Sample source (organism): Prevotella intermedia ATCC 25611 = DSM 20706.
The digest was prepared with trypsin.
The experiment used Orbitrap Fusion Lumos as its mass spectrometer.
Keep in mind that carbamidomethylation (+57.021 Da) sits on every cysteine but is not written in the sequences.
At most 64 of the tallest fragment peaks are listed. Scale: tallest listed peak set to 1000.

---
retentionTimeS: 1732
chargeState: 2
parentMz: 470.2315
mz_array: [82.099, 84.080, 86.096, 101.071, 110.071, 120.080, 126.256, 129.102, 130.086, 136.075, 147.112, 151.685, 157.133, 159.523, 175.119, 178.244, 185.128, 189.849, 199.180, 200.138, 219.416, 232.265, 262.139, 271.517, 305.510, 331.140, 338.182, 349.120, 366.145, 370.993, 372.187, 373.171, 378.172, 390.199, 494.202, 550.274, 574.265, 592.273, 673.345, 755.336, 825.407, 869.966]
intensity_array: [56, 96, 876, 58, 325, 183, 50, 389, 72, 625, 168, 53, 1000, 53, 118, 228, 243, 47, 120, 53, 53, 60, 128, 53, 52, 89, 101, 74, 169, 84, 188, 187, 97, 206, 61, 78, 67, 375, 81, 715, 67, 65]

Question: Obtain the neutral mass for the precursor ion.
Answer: The calculation (m/z − 1.00728) × 2 returns 938.448 Da.

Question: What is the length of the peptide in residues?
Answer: Peptide length = 7 residues.

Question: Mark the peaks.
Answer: {"y1+": 147.112, "y2+": 262.139, "y3+": 390.199, "y4+": 592.273, "y5+": 755.336, "y5++": 378.172, "b2+": 185.128, "y1-H2O+": 129.102, "y1-NH3+": 130.086, "y3-H2O+": 372.187, "y3-NH3+": 373.171, "y4-H2O+": 574.265, "a2+": 157.133, "int(W(+15.99)Q)": 331.140, "int(YW(+15.99))": 366.145, "int(YW(+15.99)Q)": 494.202, "immonium K-NH3": 84.080, "immonium L/I": 86.096, "immonium Q": 101.071, "immonium Y": 136.075}

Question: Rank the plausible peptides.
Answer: ALYW(+15.99)QDK 90%

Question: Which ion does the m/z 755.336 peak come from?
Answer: It is y5+ at m/z 755.336: the last 5 residues (YWQDK), charge 1+.

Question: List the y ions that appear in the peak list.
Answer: y1, y2, y3, y4 and y5.